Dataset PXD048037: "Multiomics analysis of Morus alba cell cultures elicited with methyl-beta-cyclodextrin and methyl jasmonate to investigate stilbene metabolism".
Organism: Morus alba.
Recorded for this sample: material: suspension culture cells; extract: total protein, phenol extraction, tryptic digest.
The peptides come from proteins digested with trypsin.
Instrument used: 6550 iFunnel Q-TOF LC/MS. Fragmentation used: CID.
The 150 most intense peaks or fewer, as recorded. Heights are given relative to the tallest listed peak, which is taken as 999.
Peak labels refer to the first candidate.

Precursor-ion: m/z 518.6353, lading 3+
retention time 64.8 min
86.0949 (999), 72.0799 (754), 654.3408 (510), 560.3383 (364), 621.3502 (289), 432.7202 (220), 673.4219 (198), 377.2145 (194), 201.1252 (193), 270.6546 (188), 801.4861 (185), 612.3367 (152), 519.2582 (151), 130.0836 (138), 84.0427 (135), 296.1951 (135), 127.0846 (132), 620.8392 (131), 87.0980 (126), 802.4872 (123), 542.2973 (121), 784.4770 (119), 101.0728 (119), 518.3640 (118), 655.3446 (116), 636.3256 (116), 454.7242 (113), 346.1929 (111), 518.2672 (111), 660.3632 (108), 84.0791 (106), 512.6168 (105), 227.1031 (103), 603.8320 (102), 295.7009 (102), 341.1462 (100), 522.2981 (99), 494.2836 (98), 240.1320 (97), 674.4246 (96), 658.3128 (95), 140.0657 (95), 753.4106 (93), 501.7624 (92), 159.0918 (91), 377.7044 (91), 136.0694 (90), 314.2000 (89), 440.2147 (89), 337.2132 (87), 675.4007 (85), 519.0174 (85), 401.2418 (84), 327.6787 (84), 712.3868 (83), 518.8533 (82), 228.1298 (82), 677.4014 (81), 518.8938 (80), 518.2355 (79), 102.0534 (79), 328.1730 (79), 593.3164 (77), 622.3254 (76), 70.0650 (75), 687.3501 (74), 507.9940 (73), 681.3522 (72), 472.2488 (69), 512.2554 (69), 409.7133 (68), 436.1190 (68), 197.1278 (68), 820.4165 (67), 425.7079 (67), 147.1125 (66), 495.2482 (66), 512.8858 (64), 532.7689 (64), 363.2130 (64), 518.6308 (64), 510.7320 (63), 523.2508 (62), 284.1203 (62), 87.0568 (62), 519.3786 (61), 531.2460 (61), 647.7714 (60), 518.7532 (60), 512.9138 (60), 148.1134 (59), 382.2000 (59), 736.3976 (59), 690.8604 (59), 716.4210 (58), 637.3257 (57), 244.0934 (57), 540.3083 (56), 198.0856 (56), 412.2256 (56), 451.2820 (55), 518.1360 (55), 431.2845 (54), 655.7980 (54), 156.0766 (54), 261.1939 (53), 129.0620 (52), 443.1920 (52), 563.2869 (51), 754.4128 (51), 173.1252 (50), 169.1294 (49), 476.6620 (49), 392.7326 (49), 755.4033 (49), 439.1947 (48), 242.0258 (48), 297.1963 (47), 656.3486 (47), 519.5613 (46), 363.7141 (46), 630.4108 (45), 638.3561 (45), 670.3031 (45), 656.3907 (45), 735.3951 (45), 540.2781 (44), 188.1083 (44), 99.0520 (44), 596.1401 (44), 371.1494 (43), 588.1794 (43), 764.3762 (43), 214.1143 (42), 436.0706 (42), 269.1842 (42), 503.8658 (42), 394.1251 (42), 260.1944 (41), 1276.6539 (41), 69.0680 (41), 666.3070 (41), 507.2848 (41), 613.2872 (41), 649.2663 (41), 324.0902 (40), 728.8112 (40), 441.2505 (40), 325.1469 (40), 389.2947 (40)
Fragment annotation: no ion series assigned
Peptide candidates: not identified